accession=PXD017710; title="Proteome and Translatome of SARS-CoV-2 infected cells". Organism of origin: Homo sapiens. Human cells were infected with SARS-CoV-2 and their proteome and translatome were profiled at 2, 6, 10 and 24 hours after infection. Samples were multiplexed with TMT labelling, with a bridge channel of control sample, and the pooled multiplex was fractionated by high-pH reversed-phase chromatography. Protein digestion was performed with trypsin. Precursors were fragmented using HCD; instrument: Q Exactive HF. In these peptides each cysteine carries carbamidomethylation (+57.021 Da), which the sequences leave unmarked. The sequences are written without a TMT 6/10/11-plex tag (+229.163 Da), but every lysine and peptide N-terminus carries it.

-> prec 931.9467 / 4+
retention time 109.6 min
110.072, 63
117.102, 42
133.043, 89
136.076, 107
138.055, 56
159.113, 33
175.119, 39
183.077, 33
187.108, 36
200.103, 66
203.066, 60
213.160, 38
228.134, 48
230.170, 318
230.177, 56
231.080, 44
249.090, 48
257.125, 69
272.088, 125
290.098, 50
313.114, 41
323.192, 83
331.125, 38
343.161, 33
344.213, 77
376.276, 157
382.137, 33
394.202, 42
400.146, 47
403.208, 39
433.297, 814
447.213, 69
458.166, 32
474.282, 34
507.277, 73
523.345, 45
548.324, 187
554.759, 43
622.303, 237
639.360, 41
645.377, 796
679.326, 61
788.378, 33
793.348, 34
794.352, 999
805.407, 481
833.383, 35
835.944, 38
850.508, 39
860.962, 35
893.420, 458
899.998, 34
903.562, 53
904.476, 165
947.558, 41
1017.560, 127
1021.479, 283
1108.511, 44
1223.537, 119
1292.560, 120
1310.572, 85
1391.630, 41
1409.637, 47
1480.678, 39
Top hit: NYDGDVQSDSVAQGYGSLGMM(+15.99)TSVLVCPDGK (possible); or NYDGDVQSDSVAQGYGSLGM(+15.99)MTSVLVCPDGK (possible)
Protein's organism: Homo sapiens
Measured neutral mass: 3723.758 Da
Explained peaks, taking the likeliest candidate: 376.276 [y1 +K]; 433.297 [y2 +G]; 548.324 [y3 +D]; 645.377 [y4 +P]; 323.192 [y4^2+]; 805.407 [y5 +C]; 403.208 [y5^2+]; 904.476 [y6 +V]; 1017.560 [y7 +L]; 344.213 [b1 +N]; 507.277 [b2 +Y]; 622.303 [b3 +D]; 679.326 [b4 +G]; 794.352 [b5 +D]; 893.420 [b6 +V]; 1021.479 [b7 +Q]; 1108.511 [b8 +S]; 1223.537 [b9 +D]; 1310.572 [b10 +S]; 1409.637 [b11 +V]; 1480.678 [b12 +A]; 788.378 [y5-NH3]; 394.202 [y5-H2O^2+]; 1292.560 [b10-H2O]; 1391.630 [b11-H2O]; 159.113 [internal SV-CO]; 187.108 [internal SV]; 200.103 [internal AQ]; 203.066 [internal SD]; 213.160 [internal VL]; 228.134 [internal VQ]; 231.080 [internal M(+15.99)T-H2O]; 249.090 [internal M(+15.99)T]; 257.125 [internal AQG]; 272.088 [internal SDS-H2O]; 290.098 [internal SDS]; 313.114 [internal QSD-H2O]; 331.125 [internal QSD]; 343.161 [internal DVQ]; 133.043 [immonium C(cam)]; 136.076 [immonium Y]; 230.170 [whole tag]